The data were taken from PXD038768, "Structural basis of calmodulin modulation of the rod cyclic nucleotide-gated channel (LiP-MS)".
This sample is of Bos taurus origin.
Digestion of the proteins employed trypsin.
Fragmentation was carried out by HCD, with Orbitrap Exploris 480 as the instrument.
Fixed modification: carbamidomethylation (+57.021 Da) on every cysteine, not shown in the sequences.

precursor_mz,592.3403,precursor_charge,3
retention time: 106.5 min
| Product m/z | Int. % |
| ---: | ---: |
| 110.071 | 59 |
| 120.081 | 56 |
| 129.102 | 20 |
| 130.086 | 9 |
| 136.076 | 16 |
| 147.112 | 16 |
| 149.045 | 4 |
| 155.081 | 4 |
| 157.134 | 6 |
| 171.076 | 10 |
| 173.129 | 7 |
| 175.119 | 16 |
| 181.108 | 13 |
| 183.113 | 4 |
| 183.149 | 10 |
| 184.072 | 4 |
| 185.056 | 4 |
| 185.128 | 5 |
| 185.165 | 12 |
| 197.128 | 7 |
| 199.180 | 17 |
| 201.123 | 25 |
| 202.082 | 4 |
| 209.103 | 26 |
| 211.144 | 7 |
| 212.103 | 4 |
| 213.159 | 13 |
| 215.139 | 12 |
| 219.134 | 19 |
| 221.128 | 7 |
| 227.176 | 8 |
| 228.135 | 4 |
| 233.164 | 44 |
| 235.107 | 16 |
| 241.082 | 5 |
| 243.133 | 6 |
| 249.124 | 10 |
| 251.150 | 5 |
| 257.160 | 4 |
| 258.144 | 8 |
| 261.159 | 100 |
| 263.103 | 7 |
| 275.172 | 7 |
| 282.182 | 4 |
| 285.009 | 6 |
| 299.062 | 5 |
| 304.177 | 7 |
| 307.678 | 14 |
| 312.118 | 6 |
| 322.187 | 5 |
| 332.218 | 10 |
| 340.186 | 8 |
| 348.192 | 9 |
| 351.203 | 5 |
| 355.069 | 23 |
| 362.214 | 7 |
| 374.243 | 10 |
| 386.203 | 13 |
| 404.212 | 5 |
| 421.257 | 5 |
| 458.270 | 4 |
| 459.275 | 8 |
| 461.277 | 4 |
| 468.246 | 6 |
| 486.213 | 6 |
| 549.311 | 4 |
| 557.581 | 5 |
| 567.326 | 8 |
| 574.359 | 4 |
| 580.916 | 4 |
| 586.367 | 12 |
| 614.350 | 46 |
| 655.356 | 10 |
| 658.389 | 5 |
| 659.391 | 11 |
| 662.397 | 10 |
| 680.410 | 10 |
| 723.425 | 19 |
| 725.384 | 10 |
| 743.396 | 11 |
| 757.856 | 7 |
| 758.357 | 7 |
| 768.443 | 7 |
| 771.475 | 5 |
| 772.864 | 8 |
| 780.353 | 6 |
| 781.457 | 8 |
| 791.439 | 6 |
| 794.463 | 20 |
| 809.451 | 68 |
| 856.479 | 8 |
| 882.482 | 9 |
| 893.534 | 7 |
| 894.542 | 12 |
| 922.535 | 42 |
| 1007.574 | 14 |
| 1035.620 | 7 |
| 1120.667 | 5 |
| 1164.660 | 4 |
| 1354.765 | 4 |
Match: HALVSFLNVAHNAILR (confidence 0.99)
Chemical formula: C81H131N25O20; Error: -0.6 ppm; Explained intensity: 25%; Bond coverage: 10 of 15; Protein's organism: Bos taurus; Precursor neutral mass: 1773.999 Da; Cleavage: one end was not made by the enzyme; Order not shown by the fragments: H1-A2, S5-F6, N12-L15
Assigned peaks:
ion	m/z
y1	175.119
y5	586.367
y6	723.425
y6(2+)	362.214
y7	794.463
y8	893.534
y9	1007.574
y10	1120.667
y12	1354.765
b2	209.103
b3	322.187
b4	421.257
b6	655.356
b7	768.443
b8	882.482
b3-H2O	304.177
a2	181.108
int. SFL	348.192
immonium H	110.071
immonium F	120.081